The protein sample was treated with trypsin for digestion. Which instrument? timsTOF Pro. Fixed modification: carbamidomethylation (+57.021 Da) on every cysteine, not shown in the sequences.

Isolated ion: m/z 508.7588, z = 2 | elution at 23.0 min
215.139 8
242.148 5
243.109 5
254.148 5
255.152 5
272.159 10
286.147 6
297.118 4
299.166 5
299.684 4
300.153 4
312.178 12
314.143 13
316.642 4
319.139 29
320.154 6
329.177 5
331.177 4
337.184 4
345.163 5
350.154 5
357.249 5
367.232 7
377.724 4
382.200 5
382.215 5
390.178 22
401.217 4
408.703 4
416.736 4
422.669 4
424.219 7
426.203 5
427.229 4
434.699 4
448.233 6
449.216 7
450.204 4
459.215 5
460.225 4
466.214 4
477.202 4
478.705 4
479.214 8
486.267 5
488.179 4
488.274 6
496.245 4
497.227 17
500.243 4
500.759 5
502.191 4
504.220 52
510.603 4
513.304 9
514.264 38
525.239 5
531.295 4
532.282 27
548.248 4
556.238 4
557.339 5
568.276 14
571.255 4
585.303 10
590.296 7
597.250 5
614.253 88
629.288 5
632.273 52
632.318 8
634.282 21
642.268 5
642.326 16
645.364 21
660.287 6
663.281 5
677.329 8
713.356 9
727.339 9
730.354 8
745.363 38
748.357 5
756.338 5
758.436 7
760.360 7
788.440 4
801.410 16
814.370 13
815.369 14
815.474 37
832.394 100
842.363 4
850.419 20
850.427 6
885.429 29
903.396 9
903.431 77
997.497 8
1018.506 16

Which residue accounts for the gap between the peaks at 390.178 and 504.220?
The gap amounts to 114.042; the matching residue is asparagine (N) at residue mass 114.043.

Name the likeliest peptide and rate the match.
1) IASIQNAYH - secure, 99%

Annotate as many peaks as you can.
{"b3-H2O": 254.15, "b3": 272.16, "y5++": 316.64, "y2": 319.14, "b4-H2O": 367.23, "y3": 390.18, "internal IQNA": 427.23, "p-NH3++": 500.24, "y4": 504.22, "b5": 513.30, "y5": 632.27, "y6": 745.36, "y7-NH3": 815.37, "y7": 832.39, "y8-H2O": 885.43, "y8": 903.43}

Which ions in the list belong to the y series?
y2, y3, y4, y5, y6, y7 and y8.